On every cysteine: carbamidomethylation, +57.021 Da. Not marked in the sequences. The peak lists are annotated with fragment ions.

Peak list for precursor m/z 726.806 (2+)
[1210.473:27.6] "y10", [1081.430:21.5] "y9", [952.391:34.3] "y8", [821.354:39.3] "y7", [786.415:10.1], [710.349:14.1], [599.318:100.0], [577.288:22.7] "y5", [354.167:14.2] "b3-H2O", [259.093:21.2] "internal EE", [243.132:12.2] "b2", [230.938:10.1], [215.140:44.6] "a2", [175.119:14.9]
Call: ELEEMDESDVEK
Match probability: 90%
Could also be: none
Molecular formula: C58H93N13O28S; Monoisotopic mass: 1451.5974 Da; Explained intensity: 61%; Bond coverage: 5 of 11; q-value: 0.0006; Order not fixed by the main ion series: E1-L2, D6-E7, S8-K12

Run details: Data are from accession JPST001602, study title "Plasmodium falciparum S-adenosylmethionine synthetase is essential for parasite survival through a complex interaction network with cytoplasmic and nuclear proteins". Conditions of this sample: organism: Plasmodium falciparum; strain: NF54; extract: streptavidin pull-down of biotinylated proteins; method: nanoLC-MS/MS Orbitrap Exploris 480 DDA positive mode. Proteolysis was carried out with trypsin. Peptide fragmentation: HCD.